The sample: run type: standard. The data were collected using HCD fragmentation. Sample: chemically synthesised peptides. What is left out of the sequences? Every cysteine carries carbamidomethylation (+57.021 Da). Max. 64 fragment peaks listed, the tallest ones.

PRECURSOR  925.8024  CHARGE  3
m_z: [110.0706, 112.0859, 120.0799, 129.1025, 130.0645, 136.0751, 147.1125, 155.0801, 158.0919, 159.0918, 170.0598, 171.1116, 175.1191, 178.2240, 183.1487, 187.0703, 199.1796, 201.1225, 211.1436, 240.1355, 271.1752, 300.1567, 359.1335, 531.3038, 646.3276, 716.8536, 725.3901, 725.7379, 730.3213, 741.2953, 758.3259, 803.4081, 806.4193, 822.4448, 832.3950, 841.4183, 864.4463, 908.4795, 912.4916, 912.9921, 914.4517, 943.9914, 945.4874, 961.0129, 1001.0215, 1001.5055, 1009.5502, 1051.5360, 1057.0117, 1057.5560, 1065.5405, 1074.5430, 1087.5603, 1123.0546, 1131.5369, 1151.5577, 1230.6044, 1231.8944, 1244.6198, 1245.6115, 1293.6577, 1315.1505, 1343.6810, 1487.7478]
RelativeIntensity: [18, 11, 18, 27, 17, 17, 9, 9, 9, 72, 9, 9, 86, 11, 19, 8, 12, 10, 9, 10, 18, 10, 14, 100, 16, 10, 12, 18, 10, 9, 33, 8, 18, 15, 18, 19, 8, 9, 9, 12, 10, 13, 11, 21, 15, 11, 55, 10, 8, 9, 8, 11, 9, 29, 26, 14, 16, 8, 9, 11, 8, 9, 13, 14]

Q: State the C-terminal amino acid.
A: R, that is, arginine.

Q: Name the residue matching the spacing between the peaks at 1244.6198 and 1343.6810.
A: Subtraction gives 99.0612, which matches the residue mass of valine (V) (99.0684).

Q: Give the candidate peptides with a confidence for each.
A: WGDQDRPPPGLGRVIGELGEDGWIR [confident]

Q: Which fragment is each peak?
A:
- immonium R-NH3, 112.0859
- int. PG, 155.0801
- y1-NH3, 158.0919
- immonium W, 159.0918
- int. GL, 171.1116
- y1, 175.1191
- int. GE, 187.0703
- y2-NH3, 271.1752
- int. IGE, 300.1567
- b3, 359.1335
- y4, 531.3038
- y5, 646.3276
- b13++, 716.8536
- a6, 730.3213
- b6-NH3, 741.2953
- b6, 758.3259
- y7, 832.3950
- y17++, 912.4916
- y17++ iso1, 912.9921
- y8, 945.4874
- y18++, 961.0129
- b19++, 1001.0215
- y19++, 1009.5502
- b20-NH3++, 1057.0117
- b20++, 1065.5405
- b21++, 1123.0546
- y10, 1131.5369
- b22++, 1151.5577
- y11, 1244.6198
- y12, 1343.6810

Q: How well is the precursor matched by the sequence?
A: Using the theoretical m/z of 925.8036, one obtains an error of -1.3 ppm.